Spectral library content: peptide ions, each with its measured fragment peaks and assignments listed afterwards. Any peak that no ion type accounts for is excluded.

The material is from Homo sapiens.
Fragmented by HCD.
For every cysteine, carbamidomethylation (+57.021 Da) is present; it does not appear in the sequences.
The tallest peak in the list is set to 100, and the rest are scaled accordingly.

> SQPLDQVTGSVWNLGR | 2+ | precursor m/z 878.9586
175.120	6	y_1
183.150	39	internal PL-CO
199.073	3	b_2-NH3
201.124	3	internal VT
211.146	18	internal PL
216.099	44	b_2
228.136	3	internal QV
232.142	21	y_2
244.094	6	internal DQ
313.152	7	b_3
326.173	51	internal PLD
345.226	7	y_3
426.239	10	b_4
454.231	33	internal QPLD
459.268	14	y_4
541.260	3	b_5
553.301	30	internal PLDQV
645.348	23	y_5
654.347	6	internal PLDQVT
669.321	6	b_6
744.420	10	y_6
762.402	11	y_14-H2O++
771.411	100	y_14++
831.452	14	y_7
888.473	45	y_8
971.512	5	y_9-H2O
989.521	99	y_9
1088.590	30	y_10
1199.620	3	y_11-NH3
1216.650	25	y_11
1331.680	28	y_12
1541.817	16	y_14
Confidence in the match: confident, 99%